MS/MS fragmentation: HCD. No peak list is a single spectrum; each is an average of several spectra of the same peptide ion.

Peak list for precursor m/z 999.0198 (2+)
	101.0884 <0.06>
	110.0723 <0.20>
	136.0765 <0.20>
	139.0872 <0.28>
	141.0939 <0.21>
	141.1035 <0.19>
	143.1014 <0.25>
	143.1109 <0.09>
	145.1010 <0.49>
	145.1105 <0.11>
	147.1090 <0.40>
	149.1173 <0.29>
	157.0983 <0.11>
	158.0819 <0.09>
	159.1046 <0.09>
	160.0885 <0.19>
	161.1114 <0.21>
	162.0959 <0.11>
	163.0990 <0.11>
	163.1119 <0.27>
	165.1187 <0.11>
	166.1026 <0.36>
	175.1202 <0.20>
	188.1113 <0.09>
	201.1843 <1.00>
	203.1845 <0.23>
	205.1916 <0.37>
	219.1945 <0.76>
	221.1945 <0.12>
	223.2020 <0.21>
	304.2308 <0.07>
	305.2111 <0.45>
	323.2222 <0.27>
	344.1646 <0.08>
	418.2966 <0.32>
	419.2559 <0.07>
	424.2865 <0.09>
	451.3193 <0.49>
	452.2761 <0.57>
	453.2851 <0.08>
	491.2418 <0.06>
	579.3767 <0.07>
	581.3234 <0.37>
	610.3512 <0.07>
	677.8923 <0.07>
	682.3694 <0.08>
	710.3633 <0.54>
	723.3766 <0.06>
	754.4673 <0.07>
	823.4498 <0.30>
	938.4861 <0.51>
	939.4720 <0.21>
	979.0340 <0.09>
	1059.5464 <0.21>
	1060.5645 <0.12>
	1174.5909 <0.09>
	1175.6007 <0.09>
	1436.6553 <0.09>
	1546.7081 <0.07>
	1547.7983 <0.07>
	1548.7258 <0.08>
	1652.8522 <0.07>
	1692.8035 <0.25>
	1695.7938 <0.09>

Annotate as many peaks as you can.
136.0765 -> imm. Y | 305.2111 -> intact tag | 424.2865 -> a1+ | 451.3193 -> y1+ | 452.2761 -> b1+ | 453.2851 -> b1+ 13C | 579.3767 -> y2+ | 581.3234 -> b2+ | 682.3694 -> a3+ | 710.3633 -> b3+ | 823.4498 -> b4+ | 938.4861 -> b5+ | 1059.5464 -> y6+ | 1060.5645 -> y6+ 13C | 1174.5909 -> y7+ | 1175.6007 -> y7+ 13C | 1546.7081 -> b10+

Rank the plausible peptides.
1. (itraq8)-FEELN(deam)STEYQK(itraq8) (0.99)

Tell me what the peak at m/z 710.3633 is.
m/z 710.3633 = b3+; the first 3 residues (FEE), charge 1+.

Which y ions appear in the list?
y1, y2, y6 and y7.

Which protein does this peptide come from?
Energy-dependent translational throttle protein EttA (ettA, P0A9W3), residues 294 to 304.